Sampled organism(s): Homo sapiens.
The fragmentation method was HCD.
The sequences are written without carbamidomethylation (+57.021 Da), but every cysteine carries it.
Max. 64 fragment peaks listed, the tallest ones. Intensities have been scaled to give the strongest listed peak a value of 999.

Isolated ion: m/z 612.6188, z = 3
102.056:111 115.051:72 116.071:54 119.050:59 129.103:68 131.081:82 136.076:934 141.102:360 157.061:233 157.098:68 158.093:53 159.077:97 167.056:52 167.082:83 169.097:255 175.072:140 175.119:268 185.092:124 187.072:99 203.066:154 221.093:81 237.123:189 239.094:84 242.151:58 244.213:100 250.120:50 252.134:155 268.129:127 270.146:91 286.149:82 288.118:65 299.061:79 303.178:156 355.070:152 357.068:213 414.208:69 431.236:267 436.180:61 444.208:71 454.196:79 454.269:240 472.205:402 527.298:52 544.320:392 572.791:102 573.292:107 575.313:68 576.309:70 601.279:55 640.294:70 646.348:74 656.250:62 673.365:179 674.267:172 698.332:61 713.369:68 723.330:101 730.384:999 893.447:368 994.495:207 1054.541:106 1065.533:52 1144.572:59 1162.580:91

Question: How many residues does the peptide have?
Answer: Length: 17 residues.

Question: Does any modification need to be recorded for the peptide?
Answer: Negative.

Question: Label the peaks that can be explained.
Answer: y1 175.119, y2 303.178, y3 431.236, y4 544.320, y5 673.365, y6 730.384, y7 893.447, y8 994.495, y9 1065.533, y10 1162.580, b2 203.066, b7 674.267, y1-NH3 158.093, y2-NH3 286.149, y3-NH3 414.208, y4-NH3 527.298, y10-H2O 1144.572, y10-H2O 2+ 572.791, b7-H2O 656.250, a2 175.072, TG-CO internal 131.081, PA-CO internal 141.102, PS-CO internal 157.098, TG internal 159.077, PS-H2O internal 167.082, PA internal 169.097, PS internal 185.092, GE internal 187.072, YG internal 221.093, LQ internal 242.151, PAT-H2O internal 252.134, PAT internal 270.146, TGE internal 288.118, PSTGE internal 472.205, imm(E) 102.056, imm(Y) 136.076, y10-H2O 2+ M+1 573.292

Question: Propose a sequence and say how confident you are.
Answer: SDPSTGEPATYGELQQR, secure, 99%